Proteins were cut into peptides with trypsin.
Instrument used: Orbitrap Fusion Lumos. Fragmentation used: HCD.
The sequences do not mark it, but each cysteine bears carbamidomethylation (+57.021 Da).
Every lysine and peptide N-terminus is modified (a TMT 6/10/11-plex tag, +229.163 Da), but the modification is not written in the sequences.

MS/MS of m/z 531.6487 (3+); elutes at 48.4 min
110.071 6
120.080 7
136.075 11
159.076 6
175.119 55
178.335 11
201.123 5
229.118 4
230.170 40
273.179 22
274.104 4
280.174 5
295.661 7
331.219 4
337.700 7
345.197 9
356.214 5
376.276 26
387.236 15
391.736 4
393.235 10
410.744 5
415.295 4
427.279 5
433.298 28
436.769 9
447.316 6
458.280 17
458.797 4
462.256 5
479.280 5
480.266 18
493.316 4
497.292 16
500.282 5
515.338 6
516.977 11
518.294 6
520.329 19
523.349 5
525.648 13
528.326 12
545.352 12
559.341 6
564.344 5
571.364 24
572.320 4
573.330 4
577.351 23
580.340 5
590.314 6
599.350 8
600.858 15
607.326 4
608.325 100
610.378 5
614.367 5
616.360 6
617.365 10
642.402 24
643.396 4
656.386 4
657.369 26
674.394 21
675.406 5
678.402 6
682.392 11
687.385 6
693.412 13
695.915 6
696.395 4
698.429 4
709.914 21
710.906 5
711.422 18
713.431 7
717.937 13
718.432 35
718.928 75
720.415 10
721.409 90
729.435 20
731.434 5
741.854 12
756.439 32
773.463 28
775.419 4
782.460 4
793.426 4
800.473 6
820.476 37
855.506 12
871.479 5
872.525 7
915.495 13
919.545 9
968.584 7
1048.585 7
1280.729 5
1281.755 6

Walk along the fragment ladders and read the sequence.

With m/z 531.6487 and charge 3+, the precursor has a neutral mass of 1591.924 Da.

y series from the C-terminal end, starting value H2O + H+ (19.018):
y1 175.119: +156.101 = R
y2 331.219: +156.100 = R
y4 545.352: +214.133 = possibly L/I + T
y5 674.394: +129.042 = E
y6 773.463: +99.069 = V
y7 872.525: +99.062 = V
From the last y ion up to MH+: 720.41 = a gap that this step does not resolve

b series, reading in from the N-terminus, initial value a proton (1.007):
b1 393.235: +392.228 = Y with the terminal +229.16
b2 480.266: +87.031 = S
b3 608.325: +128.059 = Q
b4 721.409: +113.084 = L/I
b5 820.476: +99.067 = V
b6 919.545: +99.069 = V
b7 1048.585: +129.040 = E

That gives YSQLVVE<214.133>RR; these steps do not settle the rest. Any L could be I.

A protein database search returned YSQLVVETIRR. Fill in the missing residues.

The gap of 214.133 is TI, calculated 214.132.
The whole peptide comes to 1591.925 Da, against 1591.924 measured.

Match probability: 0.99
Assigned peaks: 175.12 -> y1 +R | 331.22 -> y2 +R | 545.35 -> y4 +TI | 273.18 -> y4^2+ | 674.39 -> y5 +E | 337.70 -> y5^2+ | 773.46 -> y6 +V | 387.24 -> y6^2+ | 872.53 -> y7 +V | 436.77 -> y7^2+ | 493.32 -> y8^2+ +L | 600.86 -> y10^2+ +SQ | 393.24 -> b1 +Y | 480.27 -> b2 +S | 608.33 -> b3 +Q | 721.41 -> b4 +L | 820.48 -> b5 +V | 919.55 -> b6 +V | 1048.59 -> b7 +E | 709.91 -> b10^2+ +TIR | 427.28 -> y3-NH3 | 528.33 -> y4-NH3 | 656.39 -> y5-H2O | 657.37 -> y5-NH3 | 756.44 -> y6-NH3 | 855.51 -> y7-NH3 | 968.58 -> y8-NH3 | 462.26 -> b2-H2O | 590.31 -> b3-H2O | 693.41 -> a4 | 525.65 -> precursor-H2O^3+ | 201.12 -> int. VE-CO | 229.12 -> int. VE | 500.28 -> int. ETIR | 136.08 -> Y immonium | 230.17 -> tag ion